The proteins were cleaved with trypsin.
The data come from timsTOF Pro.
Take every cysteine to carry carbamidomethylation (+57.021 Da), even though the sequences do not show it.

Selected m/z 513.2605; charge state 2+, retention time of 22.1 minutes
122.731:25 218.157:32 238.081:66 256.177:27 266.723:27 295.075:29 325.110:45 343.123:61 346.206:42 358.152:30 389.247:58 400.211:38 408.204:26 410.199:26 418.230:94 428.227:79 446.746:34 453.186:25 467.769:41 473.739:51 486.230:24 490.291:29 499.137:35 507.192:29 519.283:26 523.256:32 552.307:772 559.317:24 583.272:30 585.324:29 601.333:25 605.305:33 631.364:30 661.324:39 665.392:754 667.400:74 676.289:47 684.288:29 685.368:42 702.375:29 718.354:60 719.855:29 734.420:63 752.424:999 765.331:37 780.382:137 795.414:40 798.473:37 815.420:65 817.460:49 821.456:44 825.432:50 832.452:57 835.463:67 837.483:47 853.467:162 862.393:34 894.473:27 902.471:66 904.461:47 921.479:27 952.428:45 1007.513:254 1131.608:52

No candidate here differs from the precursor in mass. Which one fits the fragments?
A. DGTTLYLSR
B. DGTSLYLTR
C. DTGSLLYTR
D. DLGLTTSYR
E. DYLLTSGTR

DGTSLYLTR (B).

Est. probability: 99%
Assignments: y(6) (752.424), y(4) (552.307), y(5) (665.392), y(7) (853.467), y(7)-H2O++ (418.230), y(7)-H2O (835.463), y(6)-H2O (734.420), b(4)-H2O (343.123), y(3) (389.247), y(8)-H2O++ (446.746)